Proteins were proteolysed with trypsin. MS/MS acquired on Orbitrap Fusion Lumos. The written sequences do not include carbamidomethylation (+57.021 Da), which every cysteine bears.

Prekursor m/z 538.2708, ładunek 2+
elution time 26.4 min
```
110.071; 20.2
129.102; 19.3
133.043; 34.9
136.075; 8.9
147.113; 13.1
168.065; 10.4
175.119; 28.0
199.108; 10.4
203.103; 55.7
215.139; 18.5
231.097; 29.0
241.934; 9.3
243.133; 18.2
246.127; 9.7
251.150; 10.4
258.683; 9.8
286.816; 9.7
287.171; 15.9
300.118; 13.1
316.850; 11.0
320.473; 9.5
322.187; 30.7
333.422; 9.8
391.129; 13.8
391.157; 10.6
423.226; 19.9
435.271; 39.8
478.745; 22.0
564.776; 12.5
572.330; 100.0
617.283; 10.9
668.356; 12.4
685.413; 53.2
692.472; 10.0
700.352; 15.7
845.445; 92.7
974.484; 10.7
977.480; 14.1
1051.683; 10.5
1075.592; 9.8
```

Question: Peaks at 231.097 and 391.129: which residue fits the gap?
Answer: Observed difference: 160.032. Matching residue: cysteine (C) with carbamidomethylation. Residue mass: 160.031.

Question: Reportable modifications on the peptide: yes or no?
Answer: Negative.

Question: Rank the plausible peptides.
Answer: TECLHIFR
Confidence: secure, 99%
Other possibilities: none

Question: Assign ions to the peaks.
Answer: 175.119 -> y1, 322.187 -> y2, 435.271 -> y3, 572.330 -> y4, 685.413 -> y5, 845.445 -> y6, 423.226 -> y6++, 974.484 -> y7, 231.097 -> b2, 391.129 -> b3, 478.745 -> y7-H2O++, 203.103 -> a2, 251.150 -> internal-LH, 110.071 -> immonium H, 133.043 -> immonium C(cam)

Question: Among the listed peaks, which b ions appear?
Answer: b2 and b3.

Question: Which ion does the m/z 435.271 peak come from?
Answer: m/z 435.271 is y3: the last 3 residues (IFR), charge 1+.

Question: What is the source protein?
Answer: Uncharacterized protein (Fjoh_0896, A5FLI8), residues 83 to 90.